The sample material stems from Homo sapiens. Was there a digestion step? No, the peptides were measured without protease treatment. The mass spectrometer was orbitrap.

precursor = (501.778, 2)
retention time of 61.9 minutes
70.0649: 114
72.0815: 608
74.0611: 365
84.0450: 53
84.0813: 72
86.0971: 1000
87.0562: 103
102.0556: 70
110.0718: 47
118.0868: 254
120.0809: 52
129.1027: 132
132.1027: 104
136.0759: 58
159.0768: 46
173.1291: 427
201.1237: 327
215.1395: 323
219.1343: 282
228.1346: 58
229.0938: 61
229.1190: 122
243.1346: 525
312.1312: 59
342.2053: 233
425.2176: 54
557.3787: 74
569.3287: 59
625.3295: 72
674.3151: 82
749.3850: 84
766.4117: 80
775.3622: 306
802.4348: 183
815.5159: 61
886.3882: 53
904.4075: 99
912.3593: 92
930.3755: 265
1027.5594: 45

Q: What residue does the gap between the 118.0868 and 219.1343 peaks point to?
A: A residue mass of 101.0477, that of threonine (T), matches the observed gap of 101.0475.

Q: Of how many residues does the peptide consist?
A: Residues: 9.

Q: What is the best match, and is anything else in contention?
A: IEVINNTTV [0.99]

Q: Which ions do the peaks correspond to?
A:
72.0815,imm V
74.0611,imm T
84.0450,imm E-H2O
86.0971,imm L/I
87.0562,imm N
102.0556,imm E
118.0868,y(1)
201.1237,y(2)-H2O
215.1395,a(2)
219.1343,y(2)
228.1346,int(IN)
229.0938,int(NN)
229.1190,int(EV)
243.1346,b(2)
342.2053,b(3)
569.3287,b(5)
766.4117,b(7)-H2O

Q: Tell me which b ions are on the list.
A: b2, b3 and b5.

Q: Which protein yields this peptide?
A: Kinesin-like protein KIF23 (KIF23, Q02241), residues 44 to 52.